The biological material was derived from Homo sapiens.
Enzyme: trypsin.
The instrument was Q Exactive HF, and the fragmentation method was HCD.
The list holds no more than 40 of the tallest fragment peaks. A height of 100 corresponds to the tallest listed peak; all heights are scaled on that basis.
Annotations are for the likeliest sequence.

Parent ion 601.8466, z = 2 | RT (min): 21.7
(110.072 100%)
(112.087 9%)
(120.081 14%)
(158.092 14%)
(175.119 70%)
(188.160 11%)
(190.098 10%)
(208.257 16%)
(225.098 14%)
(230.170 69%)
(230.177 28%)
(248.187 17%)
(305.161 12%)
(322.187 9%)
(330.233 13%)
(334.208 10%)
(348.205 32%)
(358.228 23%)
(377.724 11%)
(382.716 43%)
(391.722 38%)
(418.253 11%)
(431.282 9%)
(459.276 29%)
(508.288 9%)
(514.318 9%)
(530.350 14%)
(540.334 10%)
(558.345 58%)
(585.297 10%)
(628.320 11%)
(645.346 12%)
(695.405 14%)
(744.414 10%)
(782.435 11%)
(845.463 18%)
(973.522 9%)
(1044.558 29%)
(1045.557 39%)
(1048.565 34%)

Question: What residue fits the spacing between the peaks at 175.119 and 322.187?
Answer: Between the peaks lies a gap of 147.068, matching phenylalanine (F), for which the residue mass is 147.068.

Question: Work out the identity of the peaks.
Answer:
mz,ion
175.119,y1+ +R
322.187,y2+ +F
508.288,y4+ +SV
645.346,y5+ +H
744.414,y6+ +V
845.463,y7+ +T
358.228,b1+ +[TMT6plex]-Q
459.276,b2+ +T
558.345,b3+ +V
695.405,b4+ +H
348.205,b4++
782.435,b5+ +S
391.722,b5++
158.092,y1-NH3+
305.161,y2-NH3+
628.320,y5-NH3+
540.334,b3-H2O+
382.716,b5-H2O++
330.233,a1+
431.282,a2+
530.350,a3+
225.098,HS internal
110.072,imm(H)
112.087,imm(R-NH3)
120.081,imm(F)
230.170,cleaved tag

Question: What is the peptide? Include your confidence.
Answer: [TMT6plex]-QTVHSVFR (99%)

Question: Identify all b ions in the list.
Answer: b1, b2, b3, b4 and b5.